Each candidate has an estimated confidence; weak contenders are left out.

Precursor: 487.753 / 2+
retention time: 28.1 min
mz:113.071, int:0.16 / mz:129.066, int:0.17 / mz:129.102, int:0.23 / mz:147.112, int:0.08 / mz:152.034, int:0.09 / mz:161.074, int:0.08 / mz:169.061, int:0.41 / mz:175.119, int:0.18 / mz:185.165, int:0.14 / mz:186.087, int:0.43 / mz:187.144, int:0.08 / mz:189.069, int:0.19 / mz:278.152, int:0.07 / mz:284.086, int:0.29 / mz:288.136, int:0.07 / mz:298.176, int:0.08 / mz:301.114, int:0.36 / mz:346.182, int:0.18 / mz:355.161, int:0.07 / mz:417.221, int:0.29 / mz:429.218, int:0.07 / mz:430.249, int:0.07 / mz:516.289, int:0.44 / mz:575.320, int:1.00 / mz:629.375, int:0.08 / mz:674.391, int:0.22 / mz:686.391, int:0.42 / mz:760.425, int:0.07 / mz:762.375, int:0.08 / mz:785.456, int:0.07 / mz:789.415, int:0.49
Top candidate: GQDVPSLMK, 0.99
Modifications: none; Theoretical neutral mass: 973.4903 Da; Backbone bonds with an ion: 5 of 8; Source protein: Elongation factor 1-gamma, putative (BN1205_007630, B9Q2T3); Species: Toxoplasma gondii; Neutral mass: 973.491 Da
Ions assigned: y5 575.320 | y7 789.415 | b2 186.087 | b2-NH3 169.061 | b3 301.114 | b3-NH3 284.086 | y1-H2O 129.102 | y6 674.391 | int. PSL 298.176 | y1 147.112 | y2 278.152 | int. PSLM 429.218
Likely co-fragmented peptide: GMVGIVAGGGR (2+, m/z 487.27): y1 175.119 | b2 189.069 | b3 288.136 | y4 346.182 | y5 417.221 | y6 516.289 | y7 629.375 | y8 686.391 | y9 785.456

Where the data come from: organism=Toxoplasma gondii RH. Experimental condition: strain: RH Δku80 TATi; material: tachyzoites; treatment: biotin; dose: 150 µM; time: 24 h; medium: ED1 medium in human foreskin fibroblasts; extract: streptavidin pulldown. Proteolysis: trypsin. Instrument: Q Exactive.